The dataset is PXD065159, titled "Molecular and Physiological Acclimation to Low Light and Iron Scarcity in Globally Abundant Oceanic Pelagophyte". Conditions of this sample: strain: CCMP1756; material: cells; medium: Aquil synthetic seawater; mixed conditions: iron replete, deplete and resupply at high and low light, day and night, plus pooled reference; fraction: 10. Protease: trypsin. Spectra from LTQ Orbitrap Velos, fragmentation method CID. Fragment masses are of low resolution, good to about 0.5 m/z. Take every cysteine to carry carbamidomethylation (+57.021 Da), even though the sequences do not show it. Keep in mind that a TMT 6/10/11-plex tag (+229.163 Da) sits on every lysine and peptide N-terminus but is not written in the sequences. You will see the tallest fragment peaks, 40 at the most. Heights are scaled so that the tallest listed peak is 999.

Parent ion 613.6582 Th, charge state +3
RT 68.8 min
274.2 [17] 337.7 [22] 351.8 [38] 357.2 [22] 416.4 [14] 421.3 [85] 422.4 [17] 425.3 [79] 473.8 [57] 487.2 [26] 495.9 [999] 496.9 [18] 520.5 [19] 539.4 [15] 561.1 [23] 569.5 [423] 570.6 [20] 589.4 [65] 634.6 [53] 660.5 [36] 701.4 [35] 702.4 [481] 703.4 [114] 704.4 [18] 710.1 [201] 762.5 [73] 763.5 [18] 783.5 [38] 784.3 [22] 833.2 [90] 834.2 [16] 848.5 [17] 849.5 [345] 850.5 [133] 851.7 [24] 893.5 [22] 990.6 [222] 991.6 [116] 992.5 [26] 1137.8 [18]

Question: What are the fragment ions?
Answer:
y3 +FVR: 421.3
y5 +NV: 634.6
y6 +Q: 762.5
y7 +M: 893.5
y8 +P: 990.6
y8^2: 495.9
y9^2 +F: 569.5
b4: 589.4
b5 +I: 702.4
b5^2: 351.8
b6 +F: 849.5
b6^2: 425.3
b7^2 +P: 473.8
b10^2 +MQN: 660.5
b11^2 +V: 710.1
b12^2 +F: 783.5
b13^2 +V: 833.2
y3 isotope: 422.4
b5 isotope: 703.4
y6 isotope: 763.5
b6 isotope: 850.5
y8 isotope: 991.6

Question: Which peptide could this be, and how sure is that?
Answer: ACAGIFPMQNVFVR
Estimated confidence: 0.99

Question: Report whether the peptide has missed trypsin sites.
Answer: No missed cleavages.

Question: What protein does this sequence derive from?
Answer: 40S ribosomal protein S3a (PCAL00307_LOCUS13193, A0A7S4E908), residues 226 to 239 (shared; other genes: 2).